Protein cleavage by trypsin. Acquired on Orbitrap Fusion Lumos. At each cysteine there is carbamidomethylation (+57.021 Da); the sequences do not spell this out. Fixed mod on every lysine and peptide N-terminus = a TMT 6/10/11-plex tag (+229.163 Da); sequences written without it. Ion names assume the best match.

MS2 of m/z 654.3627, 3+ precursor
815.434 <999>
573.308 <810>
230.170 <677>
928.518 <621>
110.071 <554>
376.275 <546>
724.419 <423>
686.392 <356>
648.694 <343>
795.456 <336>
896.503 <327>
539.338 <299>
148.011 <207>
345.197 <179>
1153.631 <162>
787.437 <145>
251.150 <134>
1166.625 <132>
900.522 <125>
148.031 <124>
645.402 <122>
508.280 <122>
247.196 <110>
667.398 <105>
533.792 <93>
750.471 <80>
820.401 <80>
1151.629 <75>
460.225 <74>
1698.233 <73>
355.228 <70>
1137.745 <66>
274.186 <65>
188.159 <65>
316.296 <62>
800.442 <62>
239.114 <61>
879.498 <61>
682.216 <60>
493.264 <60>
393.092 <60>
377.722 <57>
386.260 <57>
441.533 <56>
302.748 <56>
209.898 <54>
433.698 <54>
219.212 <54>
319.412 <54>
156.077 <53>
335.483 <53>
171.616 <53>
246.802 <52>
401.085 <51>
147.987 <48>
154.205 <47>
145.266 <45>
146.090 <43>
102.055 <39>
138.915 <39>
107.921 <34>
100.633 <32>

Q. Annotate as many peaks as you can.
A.
imm(E)	102.055
imm(H)	110.071
whole tag	230.170
int HT	239.114
int LH	251.150
b1	345.197
y1	376.275
y7-H2O++	508.280
y2	539.338
b3	573.308
y3	667.398
b4	686.392
y4	724.419
a5	787.437
y5	795.456
b5	815.434
y6	896.503
a6	900.522
b6	928.518
b8	1166.625

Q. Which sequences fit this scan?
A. DIDIELHTAGQYK
Conf.: 99%

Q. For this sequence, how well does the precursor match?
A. m/z (calc) = 654.3630; error = -0.4 ppm.

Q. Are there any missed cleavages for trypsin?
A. Zero missed sites.